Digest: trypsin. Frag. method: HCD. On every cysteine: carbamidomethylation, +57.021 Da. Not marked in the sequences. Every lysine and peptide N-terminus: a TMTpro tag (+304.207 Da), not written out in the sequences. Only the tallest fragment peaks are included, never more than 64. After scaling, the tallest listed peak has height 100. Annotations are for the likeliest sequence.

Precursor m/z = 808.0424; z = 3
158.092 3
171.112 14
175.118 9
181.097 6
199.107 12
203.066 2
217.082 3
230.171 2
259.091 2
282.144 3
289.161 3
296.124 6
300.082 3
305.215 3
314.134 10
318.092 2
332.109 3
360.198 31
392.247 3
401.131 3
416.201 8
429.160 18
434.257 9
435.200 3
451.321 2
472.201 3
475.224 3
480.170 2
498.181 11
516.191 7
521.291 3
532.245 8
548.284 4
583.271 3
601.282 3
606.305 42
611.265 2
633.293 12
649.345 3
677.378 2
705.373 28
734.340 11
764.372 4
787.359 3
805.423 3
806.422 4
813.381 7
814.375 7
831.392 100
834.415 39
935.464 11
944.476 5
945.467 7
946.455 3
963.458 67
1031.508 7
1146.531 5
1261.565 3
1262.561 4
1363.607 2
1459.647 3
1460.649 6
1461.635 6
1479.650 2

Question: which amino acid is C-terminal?
R (arginine).

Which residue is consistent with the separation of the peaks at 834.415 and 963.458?
The gap comes to 129.043. The residue that fits is glutamate (E), residue mass 129.043.

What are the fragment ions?
y9 831.39
b6 963.46
b3 606.31
b5 834.42
y4 360.20
b4 705.37
int(PTDD) 429.16
int(PT-CO) 171.11
y7 633.29
int(PT) 199.11
a6 935.46
y8 734.34
int(PTD) 314.13
y1 175.12
b1 434.26
y6 532.25
y9^2 416.20
y9-H2O 813.38
y11 1031.51
int(PTDDS) 516.19
int(PT-H2O) 181.10
int(PTD-H2O) 296.12
y10 944.48
y12 1146.53
a5 806.42
y13 M+1 1262.56
whole tag 305.22
int(DDS-H2O) 300.08
y13 1261.57
y3 289.16
y1-NH3 158.09
y5 475.22
int(TD) 217.08
int(TDD) 332.11
int(PTTGD) 472.20
a4 677.38
int(DS) 203.07
int(DDS) 318.09
int(EE) 259.09

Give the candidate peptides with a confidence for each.
EGDVEEPTDDSLPTTGDAGGR
Posterior probability: 0.99